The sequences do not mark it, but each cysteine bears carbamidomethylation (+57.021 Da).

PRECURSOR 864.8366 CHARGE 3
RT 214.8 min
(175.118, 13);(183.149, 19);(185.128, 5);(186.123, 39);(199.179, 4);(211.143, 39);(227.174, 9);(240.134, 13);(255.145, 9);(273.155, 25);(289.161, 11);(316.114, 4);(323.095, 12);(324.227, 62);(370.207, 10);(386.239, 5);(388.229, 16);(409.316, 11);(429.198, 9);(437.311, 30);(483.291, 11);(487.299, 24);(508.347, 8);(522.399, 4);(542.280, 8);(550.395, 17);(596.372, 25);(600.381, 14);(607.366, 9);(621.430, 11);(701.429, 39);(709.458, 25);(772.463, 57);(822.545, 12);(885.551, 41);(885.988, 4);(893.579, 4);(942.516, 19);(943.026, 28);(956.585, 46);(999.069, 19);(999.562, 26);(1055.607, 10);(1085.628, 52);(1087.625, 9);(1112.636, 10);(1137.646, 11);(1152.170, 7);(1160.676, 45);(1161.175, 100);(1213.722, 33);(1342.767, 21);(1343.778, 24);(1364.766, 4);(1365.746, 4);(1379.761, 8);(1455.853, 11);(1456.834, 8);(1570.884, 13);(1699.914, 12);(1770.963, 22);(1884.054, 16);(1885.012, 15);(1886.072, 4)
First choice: SGKPLLILAEDIEKEALATLVVNR (99%)
Elemental formula: C116H202N30O36
Precursor error: -0.7 ppm
Matched intensity: 88%
Neutral mass: 2591.488 Da
Order taken from the database: S1-K3
Matched peaks:
(175.118, 13) <y1>;(183.149, 19) <int PL-28>;(185.128, 5) <int LA>;(186.123, 39) <int GK>;(199.179, 4) <int LL-28>;(211.143, 39) <int PL>;(227.174, 9) <int LL>;(240.134, 13) <?>;(255.145, 9) <b3-18>;(273.155, 25) <b3>;(289.161, 11) <y2>;(316.114, 4) <int AED>;(323.095, 12) <?>;(324.227, 62) <int PLL>;(370.207, 10) <b4>;(386.239, 5) <?>;(388.229, 16) <y3>;(409.316, 11) <?>;(429.198, 9) <int LAED>;(437.311, 30) <int PLLI>;(483.291, 11) <b5>;(487.299, 24) <y4>;(508.347, 8) <?>;(522.399, 4) <?>;(542.280, 8) <?>;(550.395, 17) <int PLLIL>;(596.372, 25) <b6>;(600.381, 14) <y5>;(607.366, 9) <y11(2+)>;(621.430, 11) <int PLLILA>;(701.429, 39) <y6>;(709.458, 25) <b7>;(772.463, 57) <y7>;(822.545, 12) <b8>;(885.551, 41) <y8>;(885.988, 4) <y16(2+)>;(893.579, 4) <b9>;(942.516, 19) <y17(2+)>;(943.026, 28) <?>;(956.585, 46) <y9>;(999.069, 19) <y18(2+)>;(999.562, 26) <y18(2+) M+1>;(1055.607, 10) <y19(2+)>;(1085.628, 52) <y10>;(1087.625, 9) <?>;(1112.636, 10) <?>;(1137.646, 11) <b11>;(1152.170, 7) <y21-17(2+)>;(1160.676, 45) <y21(2+)>;(1161.175, 100) <y21(2+) M+1>;(1213.722, 33) <y11>;(1342.767, 21) <y12>;(1343.778, 24) <y12 M+1>;(1364.766, 4) <?>;(1365.746, 4) <?>;(1379.761, 8) <b13>;(1455.853, 11) <y13>;(1456.834, 8) <?>;(1570.884, 13) <y14>;(1699.914, 12) <y15>;(1770.963, 22) <y16>;(1884.054, 16) <y17>;(1885.012, 15) <?>;(1886.072, 4) <?>

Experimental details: Sample details: organism: Trichodesmium; material: colonies of mixed morphology; setting: open ocean surface, subtropical Atlantic; extract: SDS protein extract, tryptic digest. Proteolysis was carried out with trypsin. Run on Q Exactive HF.